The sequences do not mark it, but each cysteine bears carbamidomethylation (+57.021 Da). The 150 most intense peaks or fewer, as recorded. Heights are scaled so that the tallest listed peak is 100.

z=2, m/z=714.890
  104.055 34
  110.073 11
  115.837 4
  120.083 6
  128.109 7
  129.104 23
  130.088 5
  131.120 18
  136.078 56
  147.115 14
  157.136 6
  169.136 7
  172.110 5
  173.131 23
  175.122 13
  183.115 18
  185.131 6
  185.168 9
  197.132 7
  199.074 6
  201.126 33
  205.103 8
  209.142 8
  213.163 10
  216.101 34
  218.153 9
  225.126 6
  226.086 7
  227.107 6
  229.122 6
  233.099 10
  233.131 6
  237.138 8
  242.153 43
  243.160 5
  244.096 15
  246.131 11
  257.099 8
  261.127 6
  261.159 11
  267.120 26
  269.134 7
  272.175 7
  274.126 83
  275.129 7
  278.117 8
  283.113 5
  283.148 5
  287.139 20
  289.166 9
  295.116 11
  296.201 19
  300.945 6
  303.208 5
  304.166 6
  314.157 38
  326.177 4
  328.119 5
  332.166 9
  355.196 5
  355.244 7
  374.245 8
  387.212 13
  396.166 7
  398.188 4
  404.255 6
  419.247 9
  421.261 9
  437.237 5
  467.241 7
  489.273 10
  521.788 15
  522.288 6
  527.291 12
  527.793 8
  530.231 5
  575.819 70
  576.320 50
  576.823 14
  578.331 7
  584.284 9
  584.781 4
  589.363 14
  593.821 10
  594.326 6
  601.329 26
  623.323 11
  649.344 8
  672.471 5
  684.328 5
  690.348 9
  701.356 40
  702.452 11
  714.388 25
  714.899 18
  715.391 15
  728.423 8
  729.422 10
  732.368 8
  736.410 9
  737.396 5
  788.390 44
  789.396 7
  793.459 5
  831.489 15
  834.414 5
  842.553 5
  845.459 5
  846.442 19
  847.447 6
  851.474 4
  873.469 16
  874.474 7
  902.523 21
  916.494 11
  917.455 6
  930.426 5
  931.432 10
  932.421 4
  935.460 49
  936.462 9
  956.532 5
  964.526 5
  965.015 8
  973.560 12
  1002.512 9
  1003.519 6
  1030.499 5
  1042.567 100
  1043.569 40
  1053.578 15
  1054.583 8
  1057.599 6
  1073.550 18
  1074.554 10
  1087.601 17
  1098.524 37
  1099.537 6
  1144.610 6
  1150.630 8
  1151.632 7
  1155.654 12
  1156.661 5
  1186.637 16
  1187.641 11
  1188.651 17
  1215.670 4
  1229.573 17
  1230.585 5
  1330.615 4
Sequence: ICIPVGVTGVEER
Posterior probability: 99%
PTMs: only the fixed ones
Monoisotopic mass: 1427.7443 Da
Backbone bonds with an ion: 6 of 12
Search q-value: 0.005
Termini: one end was not made by the enzyme
Order taken from the database: I1-C2, P4-V5, G6-V7, T8-E11
Annotated peaks: y1 at 175.122; a2 at 246.131; b2 at 274.126; b2 13C at 275.129; y2-NH3 at 287.139; y2 at 304.166; b3 at 387.212; y10 2+ at 521.788; y10 2+ 13C at 522.288; y11 2+ at 578.331; y12-H2O 2+ at 649.344; y6 at 690.348; y8 at 846.442; y8 13C at 847.447; y10 at 1042.567; y10 13C at 1043.569; y11 at 1155.654; y11 13C at 1156.661

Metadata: Recorded for this sample: material: bacterial cells; medium: meat simulation medium; time: exponential growth phase. Proteins were proteolysed with trypsin. Mass spectrometer: Q Exactive HF-X. Fragmentation method: HCD.